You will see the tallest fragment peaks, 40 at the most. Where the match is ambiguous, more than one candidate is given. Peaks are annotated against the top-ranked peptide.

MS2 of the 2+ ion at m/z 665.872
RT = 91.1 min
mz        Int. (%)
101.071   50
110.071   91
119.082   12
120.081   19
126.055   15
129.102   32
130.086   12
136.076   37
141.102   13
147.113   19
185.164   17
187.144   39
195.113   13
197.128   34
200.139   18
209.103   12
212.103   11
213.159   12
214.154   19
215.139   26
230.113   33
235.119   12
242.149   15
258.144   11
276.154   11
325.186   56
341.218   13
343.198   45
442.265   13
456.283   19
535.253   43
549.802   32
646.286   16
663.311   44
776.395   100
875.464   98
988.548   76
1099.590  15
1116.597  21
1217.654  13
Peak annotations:
- y1, 147.113
- y2, 276.154
- y4, 535.253
- y5, 663.311
- y6, 776.395
- y7, 875.464
- y8, 988.548
- y9, 1116.597
- y10, 1217.654
- b2, 215.139
- b3, 343.198
- b4, 456.283
- y1-H2O, 129.102
- y1-NH3, 130.086
- y2-H2O, 258.144
- y5-NH3, 646.286
- y9-H2O²⁺, 549.802
- b2-H2O, 197.128
- b3-H2O, 325.186
- a2, 187.144
- int LV-CO, 185.164
- int TQ-H2O, 212.103
- int LV, 213.159
- int QL-CO, 214.154
- int TQ, 230.113
- int QL, 242.149
- int QLV, 341.218
- int TQLV, 442.265
- Imm-Q, 101.071
Best candidate: ITQLVLQC(+57.02)VEK (0.99)
Elemental formula: C58H103N15O18S; Taxon: Aedes aegypti; Neutral mass: 1329.729 Da; Order not shown by the fragments: C8-V9

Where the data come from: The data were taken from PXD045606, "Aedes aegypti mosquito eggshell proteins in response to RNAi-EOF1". Biological source: Aedes aegypti aegypti. Recorded for this sample: material: eggshell from mature ovarian follicles; extract: 6 M guanidine hydrochloride extraction, gel band; time: 4 days after blood meal. Peptides were generated by digestion with trypsin. MS instrument: Q Exactive Plus.